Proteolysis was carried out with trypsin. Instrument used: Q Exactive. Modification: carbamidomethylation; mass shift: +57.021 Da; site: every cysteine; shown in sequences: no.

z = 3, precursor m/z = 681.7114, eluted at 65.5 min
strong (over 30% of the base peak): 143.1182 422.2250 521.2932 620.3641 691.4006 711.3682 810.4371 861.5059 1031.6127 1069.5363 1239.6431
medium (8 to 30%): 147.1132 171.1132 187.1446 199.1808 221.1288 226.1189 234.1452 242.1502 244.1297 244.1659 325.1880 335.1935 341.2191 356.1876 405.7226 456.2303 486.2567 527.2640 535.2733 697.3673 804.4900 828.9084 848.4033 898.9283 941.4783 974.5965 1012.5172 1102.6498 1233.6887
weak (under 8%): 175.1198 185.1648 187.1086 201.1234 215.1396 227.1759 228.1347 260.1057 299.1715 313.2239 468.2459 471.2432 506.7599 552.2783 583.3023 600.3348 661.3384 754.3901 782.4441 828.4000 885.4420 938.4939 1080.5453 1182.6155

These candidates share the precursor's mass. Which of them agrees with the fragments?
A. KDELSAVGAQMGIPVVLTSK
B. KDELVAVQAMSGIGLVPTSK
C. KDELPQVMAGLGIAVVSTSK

Selected: C, KDELPQVMAGLGIAVVSTSK. Matched ions (b and y): 5 for A, 5 for B and 27 for C.

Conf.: 99%
Ion assignments: y1 (147.1132), y2 (234.1452), y3 (335.1935), y4 (422.2250), y5 (521.2932), y6 (620.3641), y7 (691.4006), y8 (804.4900), y9 (861.5059), y10 (974.5965), y11 (1031.6127), y12 (1102.6498), y13 (1233.6887), b2 (244.1297), b4 (486.2567), b6 (711.3682), b6²⁺ (356.1876), b7 (810.4371), b7²⁺ (405.7226), b8 (941.4783), b8²⁺ (471.2432), b9 (1012.5172), b9²⁺ (506.7599), b10 (1069.5363), b10²⁺ (535.2733), b11 (1182.6155), b12 (1239.6431), b2-H2O (226.1189), b4-H2O (468.2459), a7 (782.4441), internal GL-CO (143.1182), internal GL (171.1132), internal VS (187.1086), internal QV (228.1347), internal AGL (242.1502), internal MAG (260.1057), internal AGLG (299.1715), internal PQV (325.1880), internal GLGI (341.2191), internal PQVM (456.2303), internal PQVMA (527.2640)